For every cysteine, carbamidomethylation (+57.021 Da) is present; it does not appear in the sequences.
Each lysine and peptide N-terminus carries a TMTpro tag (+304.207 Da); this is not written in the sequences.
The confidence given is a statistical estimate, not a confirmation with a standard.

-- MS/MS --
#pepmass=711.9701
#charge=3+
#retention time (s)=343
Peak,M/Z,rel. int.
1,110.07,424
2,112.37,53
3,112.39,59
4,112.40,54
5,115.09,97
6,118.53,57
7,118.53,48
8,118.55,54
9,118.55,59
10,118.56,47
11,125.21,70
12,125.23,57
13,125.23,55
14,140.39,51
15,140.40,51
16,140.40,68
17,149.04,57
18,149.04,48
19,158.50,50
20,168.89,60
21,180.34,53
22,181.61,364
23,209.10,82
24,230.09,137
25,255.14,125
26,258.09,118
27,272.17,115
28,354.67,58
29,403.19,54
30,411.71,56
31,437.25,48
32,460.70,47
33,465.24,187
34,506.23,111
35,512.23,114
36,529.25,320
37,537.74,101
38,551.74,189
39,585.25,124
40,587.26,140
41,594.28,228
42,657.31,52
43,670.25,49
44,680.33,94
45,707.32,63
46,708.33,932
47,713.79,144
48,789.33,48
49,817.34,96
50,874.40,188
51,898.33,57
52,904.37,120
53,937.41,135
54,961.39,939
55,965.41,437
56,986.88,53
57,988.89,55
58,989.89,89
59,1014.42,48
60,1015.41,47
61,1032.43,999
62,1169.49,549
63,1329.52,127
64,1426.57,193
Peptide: CENPCHAGSCQPCPR
ID confidence: almost certain
Elemental formula: C77[13C]7H133N27[15N]2O28S4 | Precursor error: -2.3 ppm | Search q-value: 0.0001 | Species: Homo sapiens | Measured neutral mass: 2132.888 Da | Stretches of unproven order: P12-C13, P14-R15
Interpreted peaks: H immonium at 110.07; int HA at 209.10; int PC-CO at 230.09; y2-NH3 at 255.14; int PC at 258.09; y2 at 272.17; a1 at 437.25; b1 at 465.24; y4-NH3 at 512.23; y4 at 529.25; b6^2+ at 551.74; y10^2+ at 585.25; b7^2+ at 587.26; b2 at 594.28; y5 at 657.31; a3 at 680.33; b3 at 708.33; y12^2+ at 713.79; y6 at 817.34; y7 at 904.37; a5 at 937.41; y8 at 961.39; b5 at 965.41; y9-H2O at 1014.42; y9-NH3 at 1015.41; y9 at 1032.43; y10 at 1169.49; y11 at 1329.52; y12 at 1426.57

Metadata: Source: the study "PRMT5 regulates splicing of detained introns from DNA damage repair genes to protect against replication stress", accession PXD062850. Taxon: Homo sapiens. Sample conditions: material: Merkel cell carcinoma cells. Cleavage enzyme: trypsin. Spectra from Orbitrap Eclipse, fragmentation method HCD.